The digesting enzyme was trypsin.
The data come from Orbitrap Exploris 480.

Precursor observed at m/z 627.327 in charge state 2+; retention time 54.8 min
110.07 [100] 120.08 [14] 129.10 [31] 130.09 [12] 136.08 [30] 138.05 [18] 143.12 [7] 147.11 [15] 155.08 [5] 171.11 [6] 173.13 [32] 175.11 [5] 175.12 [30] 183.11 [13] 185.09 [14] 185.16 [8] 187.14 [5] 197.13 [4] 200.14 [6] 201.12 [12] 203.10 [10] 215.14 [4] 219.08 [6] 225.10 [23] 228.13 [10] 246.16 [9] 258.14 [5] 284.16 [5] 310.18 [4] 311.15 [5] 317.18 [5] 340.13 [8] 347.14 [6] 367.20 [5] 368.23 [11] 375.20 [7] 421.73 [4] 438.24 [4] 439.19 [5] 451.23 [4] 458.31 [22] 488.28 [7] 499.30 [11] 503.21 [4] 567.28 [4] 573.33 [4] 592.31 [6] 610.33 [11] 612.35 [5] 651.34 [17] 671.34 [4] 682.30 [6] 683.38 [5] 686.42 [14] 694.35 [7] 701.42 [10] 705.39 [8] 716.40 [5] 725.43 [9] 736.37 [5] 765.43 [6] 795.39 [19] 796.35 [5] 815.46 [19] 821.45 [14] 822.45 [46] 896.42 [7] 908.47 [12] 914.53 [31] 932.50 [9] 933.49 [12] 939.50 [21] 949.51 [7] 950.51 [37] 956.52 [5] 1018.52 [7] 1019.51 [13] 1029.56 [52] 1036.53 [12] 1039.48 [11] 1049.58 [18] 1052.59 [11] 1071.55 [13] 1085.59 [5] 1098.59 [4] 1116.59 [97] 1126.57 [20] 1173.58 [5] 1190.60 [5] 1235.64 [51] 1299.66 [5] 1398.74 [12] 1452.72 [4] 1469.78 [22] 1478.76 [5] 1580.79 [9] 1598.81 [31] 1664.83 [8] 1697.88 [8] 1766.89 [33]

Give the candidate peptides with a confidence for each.
HSDVELDVLAR
Match confidence: very strong, 99%

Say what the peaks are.
mz,ion
175.12,y(1)
246.16,y(2)
458.31,y(4)
573.33,y(5)
686.42,y(6)
815.46,y(7)
914.53,y(8)
1029.56,y(9)
1116.59,y(10)
225.10,b(2)
340.13,b(3)
439.19,b(4)
796.35,b(7)
1098.59,y(10)-H2O
110.07,Imm-H

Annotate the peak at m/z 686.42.
For m/z 686.42, the assignment is y(6): the last 6 residues (LDVLAR), charge 1+.

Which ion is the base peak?
At m/z 110.07 the ion is Imm-H, which denotes the immonium ion of histidine.

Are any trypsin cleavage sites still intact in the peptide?
No.